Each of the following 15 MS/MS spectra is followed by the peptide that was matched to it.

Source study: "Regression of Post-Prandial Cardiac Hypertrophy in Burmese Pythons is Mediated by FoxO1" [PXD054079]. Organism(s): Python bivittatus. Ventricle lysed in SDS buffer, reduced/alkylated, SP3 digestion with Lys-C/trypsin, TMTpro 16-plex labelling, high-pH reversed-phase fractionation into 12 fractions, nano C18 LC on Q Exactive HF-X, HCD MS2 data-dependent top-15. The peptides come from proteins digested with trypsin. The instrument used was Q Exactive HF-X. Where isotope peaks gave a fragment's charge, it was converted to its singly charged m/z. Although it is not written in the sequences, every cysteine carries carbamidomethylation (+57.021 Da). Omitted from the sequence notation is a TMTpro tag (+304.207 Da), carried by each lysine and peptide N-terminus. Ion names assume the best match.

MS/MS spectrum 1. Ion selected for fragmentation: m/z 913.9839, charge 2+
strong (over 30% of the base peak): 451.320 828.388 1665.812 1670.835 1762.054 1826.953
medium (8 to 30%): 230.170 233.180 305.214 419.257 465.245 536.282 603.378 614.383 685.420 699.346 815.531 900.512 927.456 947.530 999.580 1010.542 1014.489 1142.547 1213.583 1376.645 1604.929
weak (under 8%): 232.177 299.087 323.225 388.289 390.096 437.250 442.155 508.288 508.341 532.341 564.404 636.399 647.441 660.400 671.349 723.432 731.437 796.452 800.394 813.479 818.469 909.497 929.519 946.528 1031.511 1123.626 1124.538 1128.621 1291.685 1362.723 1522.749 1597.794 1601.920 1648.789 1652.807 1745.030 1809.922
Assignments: 451.320 [y1] | 614.383 [y2] | 685.420 [y3] | 813.479 [y4] | 900.512 [y5] | 999.580 [y6] | 1128.621 [y7] | 1291.685 [y8] | 1362.723 [y9] | 465.245 [b1] | 536.282 [b2] | 699.346 [b3] | 828.388 [b4] | 927.456 [b5] | 1014.489 [b6] | 1142.547 [b7] | 1213.583 [b8] | 1376.645 [b9] | 796.452 [y4-NH3] | 1124.538 [b7-H2O] | 437.250 [a1] | 508.288 [a2] | 671.349 [a3] | 800.394 [a4] | 1826.953 [parent] | 305.214 [tag ion]
Candidate peptides: {"CAYEVSQAYK": "99%"}
PTMs: only the fixed ones
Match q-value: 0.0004
From protein: Syntaxin-binding protein 3-like (LOC103059582, A0A9F2R2Z1)

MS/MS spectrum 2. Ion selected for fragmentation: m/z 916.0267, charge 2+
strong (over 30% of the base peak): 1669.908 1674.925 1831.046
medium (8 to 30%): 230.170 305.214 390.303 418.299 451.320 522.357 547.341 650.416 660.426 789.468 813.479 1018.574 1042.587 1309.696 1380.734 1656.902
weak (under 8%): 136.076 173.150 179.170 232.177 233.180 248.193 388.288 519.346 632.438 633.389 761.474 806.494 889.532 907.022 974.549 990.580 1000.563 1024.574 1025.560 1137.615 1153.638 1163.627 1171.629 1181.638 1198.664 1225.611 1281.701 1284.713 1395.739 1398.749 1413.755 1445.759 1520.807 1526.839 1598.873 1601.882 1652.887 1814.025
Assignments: 451.320 [y1] | 522.357 [y2] | 650.416 [y3] | 813.479 [y4] | 1042.587 [y6] | 1171.629 [y7] | 1284.713 [y8] | 1413.755 [y9] | 418.299 [b1] | 547.341 [b2] | 660.426 [b3] | 789.468 [b4] | 1018.574 [b6] | 1181.638 [b7] | 1309.696 [b8] | 1380.734 [b9] | 633.389 [y3-NH3] | 1024.574 [y6-H2O] | 1025.560 [y6-NH3] | 1395.739 [y9-H2O] | 1000.563 [b6-H2O] | 1163.627 [b7-H2O] | 390.303 [a1] | 519.346 [a2] | 761.474 [a4] | 990.580 [a6] | 1153.638 [a7] | 1281.701 [a8] | 907.022 [parent-H2O++] | 1831.046 [parent] | 136.076 [imm. Y] | 305.214 [tag ion]
Candidate peptides: {"LELEQTYQAK": "99%"}
PTMs: only the fixed ones
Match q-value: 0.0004
From protein: Lamin-B2 (LOC103051542, A0A9F5JBS4)

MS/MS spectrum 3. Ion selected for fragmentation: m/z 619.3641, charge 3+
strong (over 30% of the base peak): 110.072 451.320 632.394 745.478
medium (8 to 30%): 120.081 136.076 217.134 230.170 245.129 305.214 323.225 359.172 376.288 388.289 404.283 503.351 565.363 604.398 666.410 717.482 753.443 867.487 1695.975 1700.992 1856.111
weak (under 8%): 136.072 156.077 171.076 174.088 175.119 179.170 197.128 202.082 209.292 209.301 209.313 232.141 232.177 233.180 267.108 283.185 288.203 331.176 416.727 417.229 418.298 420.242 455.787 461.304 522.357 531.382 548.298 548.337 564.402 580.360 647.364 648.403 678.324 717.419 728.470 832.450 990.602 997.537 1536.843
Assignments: 451.320 [y1] | 565.363 [y2] | 283.185 [y2++] | 666.410 [y3] | 753.443 [y4] | 867.487 [y5] | 404.283 [b1] | 503.351 [b2] | 632.394 [b3] | 745.478 [b4] | 548.337 [y2-NH3] | 648.403 [y3-H2O] | 376.288 [a1] | 604.398 [a3] | 717.482 [a4] | 174.088 [int. NS-CO] | 202.082 [int. NS] | 217.134 [int. PF-CO] | 245.129 [int. PF] | 359.172 [int. PFN] | 120.081 [imm. F] | 305.214 [tag ion]
Candidate peptides: {"VVEIPFNSTNK": "99%"}
PTMs: only the fixed ones
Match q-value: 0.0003
From protein: Sodium/potassium-transporting ATPase subunit alpha (LOC103054113, A0A9F2R4B3)

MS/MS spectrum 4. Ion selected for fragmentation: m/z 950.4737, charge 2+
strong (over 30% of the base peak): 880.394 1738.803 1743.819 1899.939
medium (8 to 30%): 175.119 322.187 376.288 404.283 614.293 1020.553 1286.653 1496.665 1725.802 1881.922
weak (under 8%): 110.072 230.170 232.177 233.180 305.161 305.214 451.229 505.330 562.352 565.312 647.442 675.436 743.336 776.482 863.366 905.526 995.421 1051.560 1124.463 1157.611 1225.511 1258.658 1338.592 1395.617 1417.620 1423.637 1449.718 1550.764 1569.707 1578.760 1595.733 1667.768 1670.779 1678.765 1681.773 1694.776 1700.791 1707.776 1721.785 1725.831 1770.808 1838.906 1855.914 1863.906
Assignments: 175.119 [y1] | 322.187 [y2] | 451.229 [y3] | 614.293 [y4] | 743.336 [y5] | 880.394 [y6] | 995.421 [y7] | 1124.463 [y8] | 1225.511 [y9] | 1338.592 [y10] | 1395.617 [y11] | 1496.665 [y12] | 404.283 [b1] | 505.330 [b2] | 562.352 [b3] | 675.436 [b4] | 776.482 [b5] | 905.526 [b6] | 1020.553 [b7] | 1157.611 [b8] | 1286.653 [b9] | 1449.718 [b10] | 1578.760 [b11] | 1725.831 [b12] | 305.161 [y2-NH3] | 863.366 [y6-NH3] | 376.288 [a1] | 647.442 [a4] | 1258.658 [a9] | 1550.764 [a11] | 1899.939 [parent] | 110.072 [imm. H] | 305.214 [tag ion]
Candidate peptides: {"VTGLTEDHEYEFR": "99%"}
PTMs: only the fixed ones
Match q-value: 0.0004
From protein: Titin (TTN, A0A9F5I8Y1)

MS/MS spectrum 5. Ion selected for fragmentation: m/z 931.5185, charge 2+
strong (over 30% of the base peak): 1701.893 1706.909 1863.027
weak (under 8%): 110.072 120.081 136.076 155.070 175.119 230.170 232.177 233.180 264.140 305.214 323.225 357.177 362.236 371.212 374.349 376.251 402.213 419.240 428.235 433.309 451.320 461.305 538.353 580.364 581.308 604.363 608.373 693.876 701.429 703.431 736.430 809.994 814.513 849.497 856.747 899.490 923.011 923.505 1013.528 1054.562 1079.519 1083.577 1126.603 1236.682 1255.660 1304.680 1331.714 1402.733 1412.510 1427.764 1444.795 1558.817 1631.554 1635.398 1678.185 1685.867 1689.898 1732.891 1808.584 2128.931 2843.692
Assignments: 175.119 [y1] | 419.240 [y3] | 849.497 [y7] | 1126.603 [y9] | 362.236 [b1] | 461.305 [b2] | 608.373 [b3] | 736.430 [b4] | 899.490 [b5] | 1013.528 [b6] | 402.213 [y3-NH3] | 433.309 [a2] | 923.011 [parent-NH3++] | 120.081 [imm. F] | 136.076 [imm. Y] | 305.214 [tag ion] | 923.505 [parent-NH3++ 13C]
Candidate peptides: {"GVFQYNFGLLPFR": "90%"}
PTMs: only the fixed ones
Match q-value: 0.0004
From protein: Acyltransferase (LOC103062657, A0A9F2WGY4)

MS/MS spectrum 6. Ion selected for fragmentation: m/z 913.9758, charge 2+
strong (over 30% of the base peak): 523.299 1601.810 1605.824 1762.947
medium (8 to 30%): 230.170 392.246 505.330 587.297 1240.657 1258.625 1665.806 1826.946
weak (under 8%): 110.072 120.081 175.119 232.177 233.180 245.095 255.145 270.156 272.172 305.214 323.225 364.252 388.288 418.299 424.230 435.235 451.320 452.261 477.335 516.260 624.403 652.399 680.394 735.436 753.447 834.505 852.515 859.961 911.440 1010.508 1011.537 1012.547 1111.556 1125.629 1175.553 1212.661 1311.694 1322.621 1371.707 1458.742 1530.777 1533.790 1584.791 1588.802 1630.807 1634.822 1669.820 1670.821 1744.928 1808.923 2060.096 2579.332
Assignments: 175.119 [y1] | 272.172 [y2] | 516.260 [y4] | 587.297 [y5] | 1175.553 [y10] | 1322.621 [y11] | 392.246 [b1] | 505.330 [b2] | 652.399 [b3] | 753.447 [b4] | 852.515 [b5] | 1012.547 [b6] | 1125.629 [b7] | 1240.657 [b8] | 1311.694 [b9] | 255.145 [y2-NH3] | 452.261 [y4-CH4SO] | 523.299 [y5-CH4SO] | 911.440 [y8-CH4SO] | 1010.508 [y9-CH4SO] | 1111.556 [y10-CH4SO] | 1258.625 [y11-CH4SO] | 1371.707 [y12-CH4SO] | 735.436 [b4-H2O] | 834.505 [b5-H2O] | 1634.822 [b12-H2O] | 364.252 [a1] | 477.335 [a2] | 624.403 [a3] | 1212.661 [a8] | 1826.946 [parent] | 120.081 [imm. F] | 305.214 [tag ion]
Candidate peptides: {"SIFTVCLDAPM(+15.99)PR": "99%"}
PTMs: oxidation on M11
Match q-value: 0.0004
From protein: Carnitine O-acetyltransferase (CRAT, A0A9F2RDZ1)

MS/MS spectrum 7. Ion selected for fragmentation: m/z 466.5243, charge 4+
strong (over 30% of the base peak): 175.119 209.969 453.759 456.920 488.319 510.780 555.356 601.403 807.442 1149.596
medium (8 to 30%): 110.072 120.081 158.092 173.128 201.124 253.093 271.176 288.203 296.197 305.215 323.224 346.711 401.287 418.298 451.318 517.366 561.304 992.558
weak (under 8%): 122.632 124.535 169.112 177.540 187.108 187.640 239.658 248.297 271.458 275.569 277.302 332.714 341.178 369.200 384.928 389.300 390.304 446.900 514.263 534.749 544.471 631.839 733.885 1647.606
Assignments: 175.119 [y1] | 288.203 [y2] | 401.287 [y3] | 488.319 [y4] | 601.403 [y5] | 418.298 [b1] | 555.356 [b2] | 346.711 [b3++] | 807.442 [b4] | 453.759 [b5++] | 510.780 [b6++] | 1149.596 [b7] | 631.839 [b8++] | 158.092 [y1-NH3] | 271.176 [y2-NH3] | 390.304 [a1] | 173.128 [int. LS-CO] | 201.124 [int. LS] | 253.093 [int. HD] | 110.072 [imm. H] | 305.215 [tag ion]
Candidate peptides: {"IHHDVNELLSLLR": "99%"}
PTMs: only the fixed ones
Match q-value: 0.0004
From protein: Gamma-tubulin complex component (TUBGCP2, A0A9F2WAP5)

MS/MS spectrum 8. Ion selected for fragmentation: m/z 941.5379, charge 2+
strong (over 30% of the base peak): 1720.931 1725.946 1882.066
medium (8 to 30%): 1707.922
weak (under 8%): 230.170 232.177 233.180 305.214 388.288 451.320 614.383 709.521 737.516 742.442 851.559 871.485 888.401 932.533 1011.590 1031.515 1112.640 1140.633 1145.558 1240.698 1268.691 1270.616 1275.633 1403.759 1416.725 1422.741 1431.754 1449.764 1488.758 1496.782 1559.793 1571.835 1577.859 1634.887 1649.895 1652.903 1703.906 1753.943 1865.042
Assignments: 451.320 [y1] | 614.383 [y2] | 742.442 [y3] | 871.485 [y4] | 1031.515 [y5] | 1145.558 [y6] | 737.516 [b1] | 851.559 [b2] | 1011.590 [b3] | 1140.633 [b4] | 1268.691 [b5] | 1431.754 [b6] | 709.521 [a1] | 1112.640 [a4] | 1240.698 [a5] | 1403.759 [a6] | 932.533 [parent-H2O++] | 1882.066 [parent] | 305.214 [tag ion]
Candidate peptides: {"KNCEQYK": "99%"}
PTMs: only the fixed ones
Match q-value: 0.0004

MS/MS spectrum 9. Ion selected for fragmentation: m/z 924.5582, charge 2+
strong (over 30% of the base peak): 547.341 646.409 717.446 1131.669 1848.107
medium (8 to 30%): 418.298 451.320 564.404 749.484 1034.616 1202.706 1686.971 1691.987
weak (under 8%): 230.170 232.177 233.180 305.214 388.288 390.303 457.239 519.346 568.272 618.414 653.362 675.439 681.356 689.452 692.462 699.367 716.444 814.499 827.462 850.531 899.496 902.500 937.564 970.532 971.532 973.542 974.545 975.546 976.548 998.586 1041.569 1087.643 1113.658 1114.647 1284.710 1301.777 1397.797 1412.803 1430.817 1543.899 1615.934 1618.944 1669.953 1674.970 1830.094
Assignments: 451.320 [y1] | 564.404 [y2] | 692.462 [y3] | 749.484 [y4] | 850.531 [y5] | 937.564 [y6] | 1034.616 [y7] | 1131.669 [y8] | 1202.706 [y9] | 1301.777 [y10] | 1430.817 [y11] | 418.298 [b1] | 547.341 [b2] | 646.409 [b3] | 717.446 [b4] | 814.499 [b5] | 998.586 [b7] | 1284.710 [b10] | 1397.797 [b11] | 675.439 [y3-NH3] | 1113.658 [y8-H2O] | 1114.647 [y8-NH3] | 1412.803 [y11-H2O] | 390.303 [a1] | 519.346 [a2] | 618.414 [a3] | 689.452 [a4] | 1848.107 [parent] | 568.272 [int. PPSTGQ] | 305.214 [tag ion]
Candidate peptides: {"LEVAPPSTGQLK": "99%"}
PTMs: only the fixed ones
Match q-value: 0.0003
From protein: Transmembrane protein 65 (TMEM65, A0A9F5IYZ3)

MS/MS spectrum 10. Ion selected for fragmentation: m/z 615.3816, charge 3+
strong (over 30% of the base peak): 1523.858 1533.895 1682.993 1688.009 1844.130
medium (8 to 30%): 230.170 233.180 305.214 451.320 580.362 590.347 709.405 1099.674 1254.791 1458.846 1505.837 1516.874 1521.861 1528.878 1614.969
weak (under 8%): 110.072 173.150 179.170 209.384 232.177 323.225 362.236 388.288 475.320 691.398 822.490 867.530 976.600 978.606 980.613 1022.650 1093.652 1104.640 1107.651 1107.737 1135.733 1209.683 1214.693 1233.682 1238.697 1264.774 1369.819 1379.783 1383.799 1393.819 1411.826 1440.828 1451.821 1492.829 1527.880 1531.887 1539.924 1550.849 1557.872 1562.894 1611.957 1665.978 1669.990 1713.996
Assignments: 451.320 [y1] | 580.362 [y2] | 709.405 [y3] | 822.490 [y4] | 1254.791 [y5] | 1369.819 [y6] | 362.236 [b1] | 475.320 [b2] | 590.347 [b3] | 1022.650 [b4] | 1135.733 [b5] | 1264.774 [b6] | 1393.819 [b7] | 691.398 [y3-H2O] | 1107.737 [a5] | 1844.130 [parent] | 305.214 [tag ion]
Candidate peptides: {"GLDKLEEK": "90%"}
PTMs: only the fixed ones
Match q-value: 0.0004

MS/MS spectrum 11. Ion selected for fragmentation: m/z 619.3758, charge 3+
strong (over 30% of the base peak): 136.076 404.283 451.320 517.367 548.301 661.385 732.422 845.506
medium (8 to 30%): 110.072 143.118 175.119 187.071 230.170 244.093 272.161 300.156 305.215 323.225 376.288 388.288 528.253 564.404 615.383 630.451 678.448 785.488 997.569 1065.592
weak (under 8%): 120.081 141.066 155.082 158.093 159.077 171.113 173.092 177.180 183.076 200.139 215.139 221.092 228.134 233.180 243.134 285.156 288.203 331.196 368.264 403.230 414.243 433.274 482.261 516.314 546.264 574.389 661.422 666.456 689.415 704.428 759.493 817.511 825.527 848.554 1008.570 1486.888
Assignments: 451.320 [y1] | 564.404 [y2] | 678.448 [y3] | 848.554 [y5] | 433.274 [b1] | 548.301 [b2] | 661.385 [b3] | 732.422 [b4] | 845.506 [b5] | 1008.570 [b6] | 1065.592 [b7] | 661.422 [y3-NH3] | 704.428 [a4] | 817.511 [a5] | 143.118 [int. GI-CO] | 171.113 [int. GI] | 200.139 [int. IN-CO] | 221.092 [int. YG] | 228.134 [int. IN] | 285.156 [int. GIN] | 300.156 [int. DLA] | 136.076 [imm. Y] | 305.215 [tag ion]
Candidate peptides: {"QDLAIYGINIK": "99%"}
PTMs: only the fixed ones
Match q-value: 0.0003
From protein: cysteine--tRNA ligase (CARS2, A0A9F2WII4)

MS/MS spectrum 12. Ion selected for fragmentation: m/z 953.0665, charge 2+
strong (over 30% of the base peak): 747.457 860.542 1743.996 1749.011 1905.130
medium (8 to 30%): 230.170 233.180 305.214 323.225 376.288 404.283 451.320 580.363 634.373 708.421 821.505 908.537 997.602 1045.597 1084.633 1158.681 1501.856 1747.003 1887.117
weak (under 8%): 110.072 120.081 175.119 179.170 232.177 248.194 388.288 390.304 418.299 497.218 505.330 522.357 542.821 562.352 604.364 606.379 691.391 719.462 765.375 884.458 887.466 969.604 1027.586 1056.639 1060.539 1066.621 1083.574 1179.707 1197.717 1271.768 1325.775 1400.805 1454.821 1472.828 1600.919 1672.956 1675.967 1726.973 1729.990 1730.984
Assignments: 451.320 [y1] | 580.363 [y2] | 708.421 [y3] | 821.505 [y4] | 908.537 [y5] | 1045.597 [y6] | 1158.681 [y7] | 1271.768 [y8] | 1400.805 [y9] | 1501.856 [y10] | 404.283 [b1] | 505.330 [b2] | 634.373 [b3] | 747.457 [b4] | 860.542 [b5] | 997.602 [b6] | 1084.633 [b7] | 542.821 [b7++] | 1197.717 [b8] | 1325.775 [b9] | 1454.821 [b10] | 562.352 [y2-H2O] | 691.391 [y3-NH3] | 1027.586 [y6-H2O] | 1066.621 [b7-H2O] | 1179.707 [b8-H2O] | 376.288 [a1] | 606.379 [a3] | 719.462 [a4] | 969.604 [a6] | 1056.639 [a7] | 1905.130 [parent] | 110.072 [imm. H] | 305.214 [tag ion]
Candidate peptides: {"VTEILHSLQEK": "99%"}
PTMs: only the fixed ones
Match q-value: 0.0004
From protein: Alpha-2-macroglobulin (LOC103057914, A0A9F5J5F3)

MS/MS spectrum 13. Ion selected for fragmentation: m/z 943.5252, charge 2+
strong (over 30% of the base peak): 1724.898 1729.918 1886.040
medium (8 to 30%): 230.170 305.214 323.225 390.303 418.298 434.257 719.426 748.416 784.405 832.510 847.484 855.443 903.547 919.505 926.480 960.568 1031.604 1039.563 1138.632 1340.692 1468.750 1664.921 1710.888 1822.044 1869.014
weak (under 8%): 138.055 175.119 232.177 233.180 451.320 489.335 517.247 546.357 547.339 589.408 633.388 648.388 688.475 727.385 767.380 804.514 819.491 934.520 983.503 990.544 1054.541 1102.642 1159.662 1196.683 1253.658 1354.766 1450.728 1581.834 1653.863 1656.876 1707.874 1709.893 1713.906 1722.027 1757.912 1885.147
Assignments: 175.119 [y1] | 517.247 [y4] | 727.385 [y6] | 784.405 [y7] | 855.443 [y8] | 926.480 [y9] | 1039.563 [y10] | 1138.632 [y11] | 1253.658 [y12] | 1340.692 [y13] | 1468.750 [y14] | 418.298 [b1] | 546.357 [b2] | 633.388 [b3] | 748.416 [b4] | 847.484 [b5] | 960.568 [b6] | 1031.604 [b7] | 1102.642 [b8] | 1159.662 [b9] | 767.380 [y7-NH3] | 1450.728 [y14-H2O] | 390.303 [a1] | 819.491 [a5] | 934.520 [parent-H2O++] | 1886.040 [parent] | 305.214 [tag ion]
Candidate peptides: {"LQSDVLAAGPINNNR": "99%"}
PTMs: only the fixed ones
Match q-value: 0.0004
From protein: DENN domain-containing protein 5B isoform X1 (DENND5B, A0A9F3QU71)

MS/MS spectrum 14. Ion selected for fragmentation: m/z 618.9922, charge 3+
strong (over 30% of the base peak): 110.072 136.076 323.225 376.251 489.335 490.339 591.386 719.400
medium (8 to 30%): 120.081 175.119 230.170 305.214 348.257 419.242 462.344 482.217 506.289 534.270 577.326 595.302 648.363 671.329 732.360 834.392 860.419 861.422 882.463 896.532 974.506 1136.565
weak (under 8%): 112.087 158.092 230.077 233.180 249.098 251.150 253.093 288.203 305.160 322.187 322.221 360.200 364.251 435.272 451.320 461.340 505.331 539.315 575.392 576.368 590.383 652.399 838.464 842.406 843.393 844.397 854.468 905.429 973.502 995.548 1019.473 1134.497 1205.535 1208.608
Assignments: 175.119 [y1] | 322.187 [y2] | 482.217 [y3] | 595.302 [y4] | 732.360 [y5] | 860.419 [y6] | 973.502 [y7] | 1136.565 [y8] | 506.289 [b2] | 577.326 [b3] | 648.363 [b4] | 719.400 [b5] | 882.463 [b6] | 995.548 [b7] | 158.092 [y1-NH3] | 305.160 [y2-NH3] | 843.393 [y6-NH3] | 364.251 [a1] | 854.468 [a6] | 110.072 [imm. H] | 112.087 [imm. R-NH3] | 120.081 [imm. F] | 136.076 [imm. Y] | 305.214 [tag ion]
Candidate peptides: {"SNAAAYLQHLCFR": "99%"}
PTMs: only the fixed ones
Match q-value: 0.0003
From protein: Catenin delta-1 (CTNND1, A0A9F3QW47)

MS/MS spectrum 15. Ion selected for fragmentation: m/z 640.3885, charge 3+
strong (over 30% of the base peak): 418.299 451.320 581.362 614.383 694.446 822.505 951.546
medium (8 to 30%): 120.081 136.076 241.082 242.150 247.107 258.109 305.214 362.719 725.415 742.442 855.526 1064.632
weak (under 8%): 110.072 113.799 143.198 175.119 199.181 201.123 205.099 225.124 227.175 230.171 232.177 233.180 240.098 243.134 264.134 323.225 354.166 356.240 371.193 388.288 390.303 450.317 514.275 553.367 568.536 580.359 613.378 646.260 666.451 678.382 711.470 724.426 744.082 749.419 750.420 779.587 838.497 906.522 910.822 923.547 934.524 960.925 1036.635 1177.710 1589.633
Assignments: 451.320 [y1] | 614.383 [y2] | 742.442 [y3] | 855.526 [y4] | 418.299 [b1] | 581.362 [b2] | 694.446 [b3] | 822.505 [b4] | 951.546 [b5] | 1064.632 [b6] | 1177.710 [b7] | 725.415 [y3-NH3] | 838.497 [y4-NH3] | 934.524 [b5-NH3] | 390.303 [a1] | 553.367 [a2] | 666.451 [a3] | 923.547 [a5] | 1036.635 [a6] | 199.181 [int. LL-CO] | 225.124 [int. EL-H2O] | 227.175 [int. LL] | 240.098 [int. QE-H2O] | 242.150 [int. LQ] | 243.134 [int. EL] | 258.109 [int. QE] | 371.193 [int. LQE] | 136.076 [imm. Y] | 305.214 [tag ion]
Candidate peptides: {"LYLQELLQYK": "99%"}
PTMs: only the fixed ones
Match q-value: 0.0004
From protein: Reticulophagy regulator 2 (RETREG2, A0A9F2KT66)